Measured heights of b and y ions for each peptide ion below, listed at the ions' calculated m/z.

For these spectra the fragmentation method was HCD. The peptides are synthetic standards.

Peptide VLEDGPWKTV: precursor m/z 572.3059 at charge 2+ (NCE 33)
(118.086,136) [y1+] (213.160,972) [b2+] (219.134,386) [y2+] (315.684,36) [y5++]
(342.202,64) [b3+] (344.195,16) [y6++] (347.229,470) [y3+] (457.229,47) [b4+]
(466.230,12) [y8++] (513.766,22) [b9++] (514.251,28) [b5+] (522.772,26) [y9++]
(533.308,47) [y4+] (611.304,20) [b6+] (630.361,215) [y5+] (687.382,578) [y6+]
(797.383,119) [b7+] (802.409,438) [y7+] (925.478,66) [b8+] (931.452,999) [y8+]
(1026.526,143) [b9+] (1044.536,423) [y9+]

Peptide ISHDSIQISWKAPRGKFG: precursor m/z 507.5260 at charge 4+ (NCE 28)
(201.123,115) [b2+] (223.108,51) [y2+] (327.166,35) [b6++] (338.182,30) [b3+]
(366.711,51) [y7++] (378.545,116) [y10+++] (391.196,150) [b7++] (408.224,76) [y4+]
(416.240,77) [y11+++] (430.759,220) [y8++] (523.798,260) [y9++] (525.632,46) [y14+++]
(540.241,242) [b5+] (563.974,103) [y15+++] (567.314,999) [y10++] (609.660,293) [y16+++]
(623.856,597) [y11++] (638.671,287) [y17+++] (653.325,174) [b6+] (661.378,163) [y6+]
(687.886,108) [y12++] (732.415,334) [y7+] (781.384,212) [b7+] (845.457,74) [y15++]
(860.510,98) [y8+] (1133.621,29) [y10+]

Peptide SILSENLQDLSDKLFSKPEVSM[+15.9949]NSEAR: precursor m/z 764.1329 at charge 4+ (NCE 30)
(175.119,53) [y1+] (201.123,999) [b2+] (246.156,125) [y2+] (314.207,167) [b3+]
(401.239,22) [b4+] (462.231,16) [y4+] (568.256,303) [y10++] (576.274,49) [y5+]
(632.304,54) [y11++] (647.651,12) [y17+++] (675.820,64) [y12++] (685.346,74) [y18+++]
(723.309,36) [y6+] (723.688,54) [y19+++] (749.354,128) [y13++] (757.409,14) [b7+]
(766.374,131) [y20+++] (804.069,105) [y21+++] (805.896,69) [y14++] (810.341,119) [y7+]
(842.083,233) [y22+++] (864.767,19) [b23+++] (869.943,104) [y15++] (885.097,208) [y23+++]
(893.778,65) [b24+++] (909.409,111) [y8+] (914.108,689) [y24+++] (927.457,58) [y16++]
(951.803,563) [y25+++] (970.973,141) [y17++] (1027.515,108) [y18++] (1038.452,44) [y9+]
(1085.028,160) [y19++] (1135.505,486) [y10+] (1149.057,167) [y20++] (1205.600,45) [y21++]
(1262.621,20) [y22++] (1263.600,54) [y11+] (1350.632,17) [y12+]

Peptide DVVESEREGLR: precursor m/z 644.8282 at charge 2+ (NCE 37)
(175.119,604) [y1+] (215.103,821) [b2+] (288.203,28) [y2+] (314.171,178) [b3+]
(315.688,331) [y5++] (345.224,322) [y3+] (380.209,40) [y6++] (423.725,459) [y7++]
(443.214,40) [b4+] (474.267,139) [y4+] (488.246,75) [y8++] (530.246,11) [b5+]
(537.781,179) [y9++] (587.315,999) [y10++] (630.368,33) [y5+] (659.288,4) [b6+]
(759.411,7) [y6+] (815.389,51) [b7+] (846.443,38) [y7+] (944.432,70) [b8+]
(975.485,44) [y8+] (1001.453,62) [b9+] (1074.554,26) [y9+] (1114.537,92) [b10+]

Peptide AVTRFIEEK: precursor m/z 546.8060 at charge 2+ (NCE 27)
(147.113,283) [y1+] (171.113,71) [b2+] (276.155,517) [y2+] (405.198,89) [y3+]
(409.232,16) [b7++] (428.262,38) [b4+] (461.753,48) [y7++] (473.753,13) [b8++]
(511.287,38) [y8++] (518.282,27) [y4+] (575.330,32) [b5+] (665.350,35) [y5+]
(688.414,189) [b6+] (817.457,999) [b7+] (821.452,17) [y6+] (922.499,147) [y7+]
(946.499,543) [b8+]

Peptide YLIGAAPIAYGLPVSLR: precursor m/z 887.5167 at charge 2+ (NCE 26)
(175.119,13) [y1+] (277.155,184) [b2+] (375.235,13) [y3+] (390.239,21) [b3+]
(447.260,23) [b4+] (518.297,65) [b5+] (571.356,121) [y5+] (589.334,112) [b6+]
(593.353,104) [y11++] (628.872,23) [y12++] (684.440,18) [y6+] (686.387,12) [b7+]
(741.462,98) [y7+] (749.443,48) [y15++] (799.471,9) [b8+] (870.508,13) [b9+]
(904.525,102) [y8+] (975.562,127) [y9+] (1088.646,28) [y10+] (1185.699,999) [y11+]
(1203.677,8) [b12+] (1256.736,220) [y12+] (1327.773,61) [y13+] (1384.795,183) [y14+]
(1497.879,52) [y15+]

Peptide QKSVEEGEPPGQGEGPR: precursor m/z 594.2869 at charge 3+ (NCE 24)
(175.119,10) [y1+] (257.161,7) [b2+] (329.193,8) [y3+] (399.199,26) [y8++]
(444.209,44) [b8++] (447.725,999) [y9++] (492.735,42) [b9++] (515.257,44) [y5+]
(541.262,8) [b10++] (700.337,17) [y7+] (701.346,21) [b6+] (758.368,17) [b7+]
(797.390,131) [y8+] (887.411,228) [b8+] (894.443,92) [y9+]

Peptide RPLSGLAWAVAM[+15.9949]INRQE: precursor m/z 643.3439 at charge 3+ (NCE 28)
(148.060,121) [y1+] (276.119,74) [y2+] (312.695,18) [b6++] (330.177,27) [y5++]
(348.214,59) [b7++] (367.245,10) [b3+] (403.695,82) [y6++] (432.220,172) [y3+]
(439.213,177) [y7++] (441.253,552) [b8++] (476.772,999) [b9++] (488.748,121) [y8++]
(511.299,20) [b5+] (524.266,34) [y9++] (526.306,426) [b10++] (546.263,524) [y4+]
(561.825,351) [b11++] (617.306,38) [y10++] (624.383,119) [b6+] (635.342,182) [b12++]
(659.347,432) [y5+] (691.884,24) [b13++] (695.420,662) [b7+] (748.906,14) [b14++]
(806.383,463) [y6+] (826.956,282) [b15++] (877.420,746) [y7+] (881.499,294) [b8+]
(890.986,133) [b16++] (952.536,763) [b9+] (976.488,360) [y8+] (1047.525,125) [y9+]
(1051.605,225) [b10+] (1122.642,75) [b11+] (1233.604,14) [y10+] (1269.677,43) [b12+]

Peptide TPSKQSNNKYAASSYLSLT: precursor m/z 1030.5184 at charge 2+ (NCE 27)
(199.108,82) [b2+] (233.150,90) [y2+] (320.182,62) [y3+] (414.235,125) [b4+]
(542.293,122) [b5+] (629.325,72) [b6+] (645.826,86) [b12++] (689.341,71) [b13++]
(732.857,130) [b14++] (743.368,80) [b7+] (814.389,575) [b15++] (857.411,283) [b8+]
(870.931,999) [b16++] (887.952,105) [y16++] (914.447,771) [b17++] (931.468,60) [y17++]
(970.989,812) [b18++] (979.995,106) [y18++] (985.506,200) [b9+] (1148.569,158) [b10+]
(1219.607,185) [b11+] (1290.644,296) [b12+] (1377.676,131) [b13+] (1464.708,76) [b14+]

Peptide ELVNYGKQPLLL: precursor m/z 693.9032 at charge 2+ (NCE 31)
(132.102,99) [y1+] (243.134,999) [b2+] (245.186,488) [y2+] (342.202,158) [b3+]
(455.323,419) [y4+] (456.245,96) [b4+] (466.745,52) [b8++] (515.272,105) [b9++]
(583.381,68) [y5+] (619.309,111) [b5+] (676.330,23) [b6+] (711.476,35) [y6+]
(768.498,413) [y7+] (804.425,113) [b7+] (931.561,194) [y8+] (932.484,442) [b8+]
(1029.536,29) [b9+] (1045.604,272) [y9+] (1142.620,192) [b10+] (1144.672,76) [y10+]

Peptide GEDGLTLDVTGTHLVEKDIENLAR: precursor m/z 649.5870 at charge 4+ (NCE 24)
(175.119,14) [y1+] (187.071,550) [b2+] (246.156,7) [y2+] (302.098,230) [b3+]
(358.208,2) [y6++] (359.120,88) [b4+] (359.240,2) [y3+] (415.722,2) [y7++]
(472.204,236) [b5+] (473.283,27) [y4+] (479.600,8) [y12+++] (479.769,17) [y8++]
(513.283,6) [y13+++] (532.290,49) [y14+++] (544.291,16) [y9++] (565.972,52) [y15+++]
(573.251,61) [b6+] (593.825,22) [y10++] (598.995,70) [y16+++] (602.326,26) [y5+]
(637.337,312) [y17+++] (665.341,2) [b19+++] (675.032,425) [y18+++] (686.336,18) [b7+]
(708.715,999) [y19+++] (715.410,17) [y6+] (718.896,21) [y12++] (746.409,115) [y20+++]
(765.417,208) [y21+++] (769.420,14) [y13++] (797.931,76) [y14++] (801.362,6) [b8+]
(803.759,414) [y22+++] (830.437,19) [y7+] (848.455,145) [y15++] (897.989,63) [y16++]
(900.431,3) [b9+] (955.503,219) [y17++] (958.532,3) [y8+] (1001.479,3) [b10+]
(1012.045,71) [y18++] (1062.568,55) [y19++] (1087.574,5) [y9+] (1186.643,4) [y10+]